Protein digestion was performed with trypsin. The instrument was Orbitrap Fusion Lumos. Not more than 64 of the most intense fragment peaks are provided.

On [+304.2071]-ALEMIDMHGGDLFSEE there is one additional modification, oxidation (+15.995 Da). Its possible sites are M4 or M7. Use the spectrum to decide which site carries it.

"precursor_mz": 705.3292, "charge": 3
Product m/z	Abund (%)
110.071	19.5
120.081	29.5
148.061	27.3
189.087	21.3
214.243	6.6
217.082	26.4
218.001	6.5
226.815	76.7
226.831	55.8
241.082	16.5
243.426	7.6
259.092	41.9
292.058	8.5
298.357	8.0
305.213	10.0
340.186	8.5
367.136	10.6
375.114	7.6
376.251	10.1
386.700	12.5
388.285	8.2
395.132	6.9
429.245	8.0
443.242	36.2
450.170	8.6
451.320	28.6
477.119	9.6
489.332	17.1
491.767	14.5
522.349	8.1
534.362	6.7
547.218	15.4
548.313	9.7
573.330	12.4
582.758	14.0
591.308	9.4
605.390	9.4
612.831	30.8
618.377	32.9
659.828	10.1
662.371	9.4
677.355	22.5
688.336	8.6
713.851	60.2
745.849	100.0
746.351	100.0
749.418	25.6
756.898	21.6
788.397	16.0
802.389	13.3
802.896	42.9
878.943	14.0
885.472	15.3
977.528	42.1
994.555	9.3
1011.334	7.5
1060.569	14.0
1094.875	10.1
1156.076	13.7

M7 is the modified position, so the peptide reads [+304.2071]-ALEMIDM[+15.9949]HGGDLFSEE. It is M7, and not M4, that fits b4 at 749.418 and b6 at 977.528.

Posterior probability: 0.99
Identified fragments: H immonium at 110.071, F immonium at 120.081, y1 at 148.061, y2-H2O at 259.092, intact tag at 305.213, internal HGGD at 367.136, b1 at 376.251, b2 at 489.332, b3 at 618.377, b9++ at 659.828, b10++ at 688.336, b11++ at 745.849, b11++ isotope at 746.351, b4 at 749.418, b12++ at 802.389, b6 at 977.528, b7-CH4SO at 1060.569